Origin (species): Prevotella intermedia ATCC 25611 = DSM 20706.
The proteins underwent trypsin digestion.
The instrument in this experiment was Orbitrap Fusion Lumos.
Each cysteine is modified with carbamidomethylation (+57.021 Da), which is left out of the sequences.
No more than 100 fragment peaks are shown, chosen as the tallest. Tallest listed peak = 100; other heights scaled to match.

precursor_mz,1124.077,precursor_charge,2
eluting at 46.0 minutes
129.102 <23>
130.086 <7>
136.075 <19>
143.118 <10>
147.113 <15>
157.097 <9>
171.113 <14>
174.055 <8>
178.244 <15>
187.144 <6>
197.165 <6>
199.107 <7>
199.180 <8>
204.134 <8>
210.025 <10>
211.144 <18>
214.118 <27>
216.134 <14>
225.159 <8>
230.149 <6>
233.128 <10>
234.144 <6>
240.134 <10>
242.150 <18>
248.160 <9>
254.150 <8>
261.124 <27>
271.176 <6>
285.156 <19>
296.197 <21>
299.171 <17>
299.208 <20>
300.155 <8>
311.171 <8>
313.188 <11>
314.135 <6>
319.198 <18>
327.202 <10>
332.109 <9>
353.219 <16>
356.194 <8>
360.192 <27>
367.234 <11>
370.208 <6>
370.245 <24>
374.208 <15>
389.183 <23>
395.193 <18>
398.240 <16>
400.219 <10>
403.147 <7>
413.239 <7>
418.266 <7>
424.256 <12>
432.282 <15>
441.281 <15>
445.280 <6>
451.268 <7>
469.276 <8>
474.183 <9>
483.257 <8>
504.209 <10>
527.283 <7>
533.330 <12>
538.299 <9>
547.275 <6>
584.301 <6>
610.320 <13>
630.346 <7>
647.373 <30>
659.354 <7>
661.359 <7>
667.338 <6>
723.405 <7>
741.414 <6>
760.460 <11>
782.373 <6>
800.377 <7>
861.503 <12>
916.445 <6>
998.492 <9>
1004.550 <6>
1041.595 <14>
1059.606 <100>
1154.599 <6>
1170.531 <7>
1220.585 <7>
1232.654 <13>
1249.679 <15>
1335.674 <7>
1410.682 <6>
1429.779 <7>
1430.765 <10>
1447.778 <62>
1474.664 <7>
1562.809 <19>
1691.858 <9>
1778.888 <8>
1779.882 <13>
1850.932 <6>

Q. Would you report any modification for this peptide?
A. Yes, it carries oxidation to kynurenine on W12.

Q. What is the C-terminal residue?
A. Lysine (K).

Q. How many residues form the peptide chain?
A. 22 residues.

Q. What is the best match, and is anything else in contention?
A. GVGLAASEDPTW(+3.99)PTTLNTLATK
How sure: fairly confident
Other contenders: n/a

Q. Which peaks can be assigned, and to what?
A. 129.102 is a2 | 130.086 is y1-NH3 | 143.118 is internal GL-CO | 147.113 is y1 | 157.097 is b2 | 171.113 is internal GL | 199.107 is internal PT | 214.118 is b3 | 230.149 is y2-H2O | 242.150 is internal GLA | 248.160 is y2 | 299.208 is a4 | 300.155 is internal PTT | 313.188 is internal GLAA | 314.135 is internal DPT | 319.198 is y3 | 327.202 is b4 | 332.109 is internal SED | 370.245 is a5 | 389.183 is internal PTW(+3.99) | 398.240 is b5 | 400.219 is internal NTLA | 403.147 is internal ASED | 413.239 is internal PTTL | 432.282 is y4 | 441.281 is a6 | 451.268 is b6-H2O | 469.276 is b6 | 504.209 is internal DPTW(+3.99) | 527.283 is internal PTTLN | 533.330 is y5 | 538.299 is b7-H2O | 630.346 is y6-NH3 | 647.373 is y6 | 667.338 is b8-H2O | 760.460 is y7 | 782.373 is b9-H2O | 800.377 is b9 | 861.503 is y8 | 916.445 is y17-H2O++ | 998.492 is b11 | 1041.595 is y10-H2O | 1059.606 is y10 | 1170.531 is b12-H2O | 1232.654 is y11-NH3 | 1249.679 is y11 | 1429.779 is y13-H2O | 1430.765 is y13-NH3 | 1447.778 is y13 | 1562.809 is y14 | 1691.858 is y15 | 1778.888 is y16 | 1779.882 is y16 isotope